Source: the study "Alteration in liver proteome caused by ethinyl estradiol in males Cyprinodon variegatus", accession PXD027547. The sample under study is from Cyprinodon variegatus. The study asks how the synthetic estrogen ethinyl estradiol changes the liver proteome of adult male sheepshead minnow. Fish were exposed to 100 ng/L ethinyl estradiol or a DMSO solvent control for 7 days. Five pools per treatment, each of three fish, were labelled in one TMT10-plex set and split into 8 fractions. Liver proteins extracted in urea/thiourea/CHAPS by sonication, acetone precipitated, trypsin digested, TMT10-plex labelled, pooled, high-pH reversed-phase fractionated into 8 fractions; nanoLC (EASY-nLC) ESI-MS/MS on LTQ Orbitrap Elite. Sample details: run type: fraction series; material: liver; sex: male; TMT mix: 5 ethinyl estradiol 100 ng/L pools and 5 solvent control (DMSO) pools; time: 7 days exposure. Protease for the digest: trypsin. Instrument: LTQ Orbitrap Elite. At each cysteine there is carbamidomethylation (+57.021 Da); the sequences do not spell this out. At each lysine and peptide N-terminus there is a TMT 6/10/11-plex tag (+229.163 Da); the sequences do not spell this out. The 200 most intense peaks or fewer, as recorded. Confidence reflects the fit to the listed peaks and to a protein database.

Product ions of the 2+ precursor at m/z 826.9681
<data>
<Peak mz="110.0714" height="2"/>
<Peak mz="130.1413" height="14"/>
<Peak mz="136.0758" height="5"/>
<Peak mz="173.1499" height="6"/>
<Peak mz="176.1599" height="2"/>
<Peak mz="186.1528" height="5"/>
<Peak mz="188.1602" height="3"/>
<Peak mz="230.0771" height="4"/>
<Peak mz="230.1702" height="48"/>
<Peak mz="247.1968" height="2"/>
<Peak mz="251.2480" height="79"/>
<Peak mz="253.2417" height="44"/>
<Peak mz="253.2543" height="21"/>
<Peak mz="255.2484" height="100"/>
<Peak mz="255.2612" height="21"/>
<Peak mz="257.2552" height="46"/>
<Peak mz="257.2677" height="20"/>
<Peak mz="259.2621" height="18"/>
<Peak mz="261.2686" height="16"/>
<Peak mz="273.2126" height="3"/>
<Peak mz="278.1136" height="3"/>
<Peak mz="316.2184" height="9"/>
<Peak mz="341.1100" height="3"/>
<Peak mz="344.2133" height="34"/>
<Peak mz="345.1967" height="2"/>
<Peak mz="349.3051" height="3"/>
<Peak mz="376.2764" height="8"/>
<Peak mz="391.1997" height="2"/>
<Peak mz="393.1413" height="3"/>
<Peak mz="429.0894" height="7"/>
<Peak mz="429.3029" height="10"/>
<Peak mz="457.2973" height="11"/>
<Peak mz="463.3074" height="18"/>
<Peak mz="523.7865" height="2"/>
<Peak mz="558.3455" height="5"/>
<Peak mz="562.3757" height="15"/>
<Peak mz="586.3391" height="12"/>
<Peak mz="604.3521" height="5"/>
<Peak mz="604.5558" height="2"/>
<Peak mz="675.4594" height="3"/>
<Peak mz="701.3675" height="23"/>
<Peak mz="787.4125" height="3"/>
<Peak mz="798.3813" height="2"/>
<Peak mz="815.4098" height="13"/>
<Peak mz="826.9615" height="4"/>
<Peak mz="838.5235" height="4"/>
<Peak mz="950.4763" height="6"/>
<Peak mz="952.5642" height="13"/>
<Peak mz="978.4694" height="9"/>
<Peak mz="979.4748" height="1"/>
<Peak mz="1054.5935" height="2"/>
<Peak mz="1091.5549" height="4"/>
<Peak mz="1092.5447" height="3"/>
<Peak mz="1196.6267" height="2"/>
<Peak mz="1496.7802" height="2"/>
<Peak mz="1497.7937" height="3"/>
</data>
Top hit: NIEN(deam)NYIVSK (very strong, 99%)
Modifications: deamidation on N4
Monoisotopic mass: 1651.9187 Da
Mass error: +1.8 ppm
Matched intensity: 39%
Bond coverage: 9 of 9
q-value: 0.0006
Order taken from the database: none
Matched peaks: tag reporter = 130.14, imm Y = 136.08, whole tag = 230.17, a1 = 316.22, b1 = 344.21, y1 = 376.28, internal-NYI = 391.20, internal-N(deam)NY = 393.14, a2 = 429.30, b2 = 457.30, y2 = 463.31, a3 = 558.35, y3 = 562.38, b3 = 586.34, y4 = 675.46, b4 = 701.37, a5 = 787.41, b5-17 = 798.38, b5 = 815.41, precursor^2 = 826.96, y5 = 838.52, a6 = 950.48, y6 = 952.56, b6 = 978.47, b6 13C = 979.47, b7 = 1091.55, y8 = 1196.63